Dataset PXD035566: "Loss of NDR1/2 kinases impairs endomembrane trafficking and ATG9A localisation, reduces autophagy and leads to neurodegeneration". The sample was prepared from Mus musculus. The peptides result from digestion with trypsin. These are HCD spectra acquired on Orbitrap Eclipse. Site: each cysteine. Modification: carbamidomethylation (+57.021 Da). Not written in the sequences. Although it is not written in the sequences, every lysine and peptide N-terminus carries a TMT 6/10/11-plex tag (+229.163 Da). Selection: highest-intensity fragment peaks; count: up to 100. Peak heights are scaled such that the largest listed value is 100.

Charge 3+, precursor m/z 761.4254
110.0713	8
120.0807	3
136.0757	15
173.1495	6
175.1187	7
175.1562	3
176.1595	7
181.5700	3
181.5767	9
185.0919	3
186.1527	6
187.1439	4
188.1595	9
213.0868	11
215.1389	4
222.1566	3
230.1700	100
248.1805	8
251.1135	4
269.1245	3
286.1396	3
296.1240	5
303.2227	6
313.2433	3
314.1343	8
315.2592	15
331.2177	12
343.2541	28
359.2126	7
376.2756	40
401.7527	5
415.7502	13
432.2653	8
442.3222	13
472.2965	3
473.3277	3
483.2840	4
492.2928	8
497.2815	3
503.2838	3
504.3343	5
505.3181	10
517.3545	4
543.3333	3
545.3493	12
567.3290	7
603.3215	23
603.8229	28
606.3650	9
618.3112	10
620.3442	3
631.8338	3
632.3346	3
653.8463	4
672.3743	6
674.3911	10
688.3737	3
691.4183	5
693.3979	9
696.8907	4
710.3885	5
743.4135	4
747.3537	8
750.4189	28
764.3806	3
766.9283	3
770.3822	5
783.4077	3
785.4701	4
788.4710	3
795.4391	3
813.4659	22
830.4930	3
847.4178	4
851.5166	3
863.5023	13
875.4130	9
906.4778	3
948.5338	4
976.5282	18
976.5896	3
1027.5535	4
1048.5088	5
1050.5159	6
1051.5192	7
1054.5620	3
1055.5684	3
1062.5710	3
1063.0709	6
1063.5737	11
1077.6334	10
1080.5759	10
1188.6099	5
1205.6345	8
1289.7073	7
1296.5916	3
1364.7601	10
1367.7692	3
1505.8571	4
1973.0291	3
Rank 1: TTLERYPDTLLGSTEK
Reliability: very strong, 99%
Close rivals: none
Modifications: only the fixed ones
Molecular formula: C95[13C]8H170N22[15N]2O33
Bonds covered: 14 of 15
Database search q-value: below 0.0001
Protein: A-type voltage-gated potassium channel KCND3 (Kcnd3, Q9Z0V1)
Location: 56-71
Precursor neutral mass: 2281.254 Da
Residues the ladder does not order: P7-D8
Interpreted peaks: 376.2756 [y1 +K] | 505.3181 [y2 +E] | 606.3650 [y3 +T] | 693.3979 [y4 +S] | 750.4189 [y5 +G] | 863.5023 [y6 +L] | 976.5896 [y7 +L] | 1077.6334 [y8 +T] | 1289.7073 [y10 +PD] | 976.5282 [y15²⁺] | 331.2177 [b1 +T] | 432.2653 [b2 +T] | 545.3493 [b3 +L] | 674.3911 [b4 +E] | 830.4930 [b5 +R] | 415.7502 [b5²⁺] | 497.2815 [b6²⁺ +Y] | 1205.6345 [b8 +PD] | 603.3215 [b8²⁺] | 653.8463 [b9²⁺ +T] | 710.3885 [b10²⁺ +L] | 766.9283 [b11²⁺ +L] | 795.4391 [b12²⁺ +G] | 813.4659 [b5-NH3] | 1188.6099 [b8-NH3] | 303.2227 [a1] | 517.3545 [a3] | 296.1240 [internal PDT-H2O] | 314.1343 [internal PDT] | 136.0757 [imm. Y] | 230.1700 [whole tag] | 603.8229 [b8²⁺+i]